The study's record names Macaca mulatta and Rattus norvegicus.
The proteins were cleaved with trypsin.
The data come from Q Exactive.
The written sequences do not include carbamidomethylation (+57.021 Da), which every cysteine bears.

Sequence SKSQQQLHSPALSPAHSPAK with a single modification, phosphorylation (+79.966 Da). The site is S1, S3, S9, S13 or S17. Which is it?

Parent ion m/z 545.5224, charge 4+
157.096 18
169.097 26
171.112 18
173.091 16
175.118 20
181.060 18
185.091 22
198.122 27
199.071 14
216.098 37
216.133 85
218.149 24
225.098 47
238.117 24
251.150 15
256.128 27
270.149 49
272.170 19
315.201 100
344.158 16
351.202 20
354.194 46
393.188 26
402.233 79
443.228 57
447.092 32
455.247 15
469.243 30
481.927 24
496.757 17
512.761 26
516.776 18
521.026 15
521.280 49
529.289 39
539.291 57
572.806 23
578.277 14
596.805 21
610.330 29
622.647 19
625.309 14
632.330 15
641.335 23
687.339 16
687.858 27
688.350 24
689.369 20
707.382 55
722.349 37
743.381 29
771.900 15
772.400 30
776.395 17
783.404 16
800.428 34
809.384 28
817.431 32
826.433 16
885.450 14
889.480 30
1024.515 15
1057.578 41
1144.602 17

The ions b9++ at 512.761, b11++ at 596.805 and b9+ at 1024.515 fit S13 and not S9. What is seen for y4+ at 402.233, y5+ at 539.291 and y7+ at 707.382 fits S13 and does not fit S17. The assignment to S13 agrees with b8++ at 469.243, b9++ at 512.761 and b7+ at 800.428, while the assignment to S3 does not. site: S13 | peptide: SKSQQQLHSPALS[Phospho]PAHSPAK.

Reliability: firm
Fragment assignments: internal SP-CO 157.096 | internal PA 169.097 | internal SP 185.091 | b2-H2O+ 198.122 | internal SQ 216.098 | b2+ 216.133 | y2+ 218.149 | internal HS 225.098 | internal SPA-H2O 238.117 | internal LH 251.150 | internal SPA 256.128 | y5++ 270.149 | y3+ 315.201 | internal SQQ 344.158 | y7++ 354.194 | internal HSPA 393.188 | y4+ 402.233 | b8++ 469.243 | b9++ 512.761 | p-H3PO4++++ 521.026 | y5-H2O+ 521.280 | y11-H3PO4++ 529.289 | y5+ 539.291 | y12-H3PO4++ 572.806 | y11++ 578.277 | b11++ 596.805 | y6+ 610.330 | y13-H3PO4++ 641.335 | b6+ 687.339 | b13-H3PO4++ 687.858 | y7-H2O+ 689.369 | y7+ 707.382 | b15-H3PO4++ 771.900 | y8-H3PO4+ 776.395 | b7-NH3+ 783.404 | b7+ 800.428 | y9-H3PO4+ 889.480 | b9+ 1024.515 | y11-H3PO4+ 1057.578 | y12-H3PO4+ 1144.602